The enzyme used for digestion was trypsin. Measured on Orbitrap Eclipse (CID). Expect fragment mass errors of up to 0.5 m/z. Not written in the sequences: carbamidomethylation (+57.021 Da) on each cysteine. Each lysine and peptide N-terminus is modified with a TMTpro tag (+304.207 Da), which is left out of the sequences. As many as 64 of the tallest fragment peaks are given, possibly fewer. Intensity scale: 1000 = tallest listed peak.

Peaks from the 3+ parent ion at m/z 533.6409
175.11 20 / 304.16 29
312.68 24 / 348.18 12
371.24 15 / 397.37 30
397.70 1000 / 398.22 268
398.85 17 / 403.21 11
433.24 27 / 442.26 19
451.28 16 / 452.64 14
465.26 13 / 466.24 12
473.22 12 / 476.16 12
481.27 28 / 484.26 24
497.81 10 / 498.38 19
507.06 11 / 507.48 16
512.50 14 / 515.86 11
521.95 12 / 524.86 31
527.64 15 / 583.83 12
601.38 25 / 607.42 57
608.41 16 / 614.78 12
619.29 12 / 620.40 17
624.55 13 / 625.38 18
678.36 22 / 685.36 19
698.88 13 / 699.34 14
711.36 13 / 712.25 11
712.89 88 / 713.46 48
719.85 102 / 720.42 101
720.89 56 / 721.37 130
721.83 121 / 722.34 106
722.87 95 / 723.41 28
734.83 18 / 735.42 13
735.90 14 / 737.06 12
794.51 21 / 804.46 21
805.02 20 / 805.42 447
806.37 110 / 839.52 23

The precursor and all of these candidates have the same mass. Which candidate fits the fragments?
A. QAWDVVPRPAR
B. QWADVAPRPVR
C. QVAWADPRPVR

The answer is QWADVAPRPVR, option B.

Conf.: 99%
Fragment matches: 175.11 (y1) | 312.68 (y5^2) | 794.51 (y7) | 397.70 (y7^2) | 433.24 (b1) | 805.42 (b4) | 712.89 (b10^2) | 607.42 (y5-NH3) | 678.36 (y6-NH3) | 601.38 (b2-H2O) | 608.41 (y5-NH3+i) | 806.37 (b4+i)